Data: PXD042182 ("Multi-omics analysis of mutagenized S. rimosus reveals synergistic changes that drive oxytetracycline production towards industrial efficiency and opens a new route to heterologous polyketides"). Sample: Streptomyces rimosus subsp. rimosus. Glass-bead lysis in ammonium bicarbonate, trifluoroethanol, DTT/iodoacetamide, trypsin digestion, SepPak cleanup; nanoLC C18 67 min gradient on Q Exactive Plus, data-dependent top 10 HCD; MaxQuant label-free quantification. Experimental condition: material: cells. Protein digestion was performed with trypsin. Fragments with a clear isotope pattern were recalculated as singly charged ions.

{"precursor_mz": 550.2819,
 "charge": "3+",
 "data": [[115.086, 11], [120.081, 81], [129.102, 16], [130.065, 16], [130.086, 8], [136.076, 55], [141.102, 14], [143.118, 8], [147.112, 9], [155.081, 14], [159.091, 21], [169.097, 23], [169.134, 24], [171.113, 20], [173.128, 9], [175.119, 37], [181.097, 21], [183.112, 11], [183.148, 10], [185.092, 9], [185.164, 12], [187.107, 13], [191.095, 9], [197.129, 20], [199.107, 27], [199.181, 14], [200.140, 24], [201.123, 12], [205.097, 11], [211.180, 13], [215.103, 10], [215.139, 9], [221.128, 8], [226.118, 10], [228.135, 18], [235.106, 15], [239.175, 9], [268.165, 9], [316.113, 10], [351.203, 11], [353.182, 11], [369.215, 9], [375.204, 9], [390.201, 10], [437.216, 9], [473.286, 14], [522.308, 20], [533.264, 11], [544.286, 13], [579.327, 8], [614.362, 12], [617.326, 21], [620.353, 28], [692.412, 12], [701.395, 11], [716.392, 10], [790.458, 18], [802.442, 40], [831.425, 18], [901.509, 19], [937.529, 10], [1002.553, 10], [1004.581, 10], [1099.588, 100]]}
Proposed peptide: NLFTGWVDVNLNEK
Confidence: secure, 99%
Modified residues: none
Formula: C75H113N19O23
Calculated monoisotopic mass: 1647.8257 Da
Mass error: -1.1 ppm
From protein: 2,3-bisphosphoglycerate-dependent phosphoglycerate mutase (gpmA2, A0ABY3Z5M1)
Residues: 22-35
Taxon: Streptomyces rimosus
Measured neutral mass: 1647.824 Da
Marked peaks: F immonium = 120.08, y1-H2O = 129.10, y1-NH3 = 130.09, y1 = 147.11, W immonium = 159.09, a2 = 200.14, b2 = 228.14, b3 = 375.20, y3 = 390.20, b5 = 533.26, p-H2O+++ = 544.29, y5 = 617.33, y6 = 716.39, y7 = 831.43